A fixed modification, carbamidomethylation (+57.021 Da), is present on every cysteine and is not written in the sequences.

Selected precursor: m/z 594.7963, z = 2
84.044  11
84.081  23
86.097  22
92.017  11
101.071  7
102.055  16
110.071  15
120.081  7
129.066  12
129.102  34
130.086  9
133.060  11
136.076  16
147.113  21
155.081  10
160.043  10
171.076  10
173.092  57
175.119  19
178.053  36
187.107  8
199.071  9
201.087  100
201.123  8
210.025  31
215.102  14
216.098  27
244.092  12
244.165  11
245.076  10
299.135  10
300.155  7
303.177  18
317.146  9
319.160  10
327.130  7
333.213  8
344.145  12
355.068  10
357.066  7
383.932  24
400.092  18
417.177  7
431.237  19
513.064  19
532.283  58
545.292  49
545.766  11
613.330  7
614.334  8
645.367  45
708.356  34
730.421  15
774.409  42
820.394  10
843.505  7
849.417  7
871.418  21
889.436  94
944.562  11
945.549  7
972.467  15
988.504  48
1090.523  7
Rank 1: AEVDELTQQR
Certainty: 0.99
Also possible: none in contention
Formula: C48H81N15O20
Monoisotopic mass: 1187.5782 Da
Matched intensity: 50%
Order not shown by the fragments: A1-E2
Fragment matches:
201.087,b2
889.436,y7
532.283,y4
173.092,a2
988.504,y8
645.367,y5
774.409,y6
86.097,immonium L/I
871.418,y7-H2O
175.119,y1
431.237,y3
303.177,y2
102.055,immonium E
215.102,internal VD
344.145,internal EVD
84.044,immonium E-H2O
245.076,internal DE
187.107,internal VD-CO
300.155,b3
101.071,immonium Q

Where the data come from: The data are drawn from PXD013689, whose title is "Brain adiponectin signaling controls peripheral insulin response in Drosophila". Species: Drosophila melanogaster. Co-immunoprecipitation mass spectrometry was used to find endogenous interactors of the Drosophila adiponectin receptor (AdipoR). Myc-tagged AdipoR was pulled down with anti-Myc beads from larvae that express it ubiquitously. Wild-type larvae and larvae expressing an unrelated Myc-tagged seven-pass membrane protein (Smo-myc) served as negative controls, and co-expression with human adiponectin served as a positive control, each in triplicate. Sample conditions: material: whole larvae lysate; extract: anti-Myc immunoprecipitation. Digestion: trypsin. The instrument in this experiment was Q Exactive.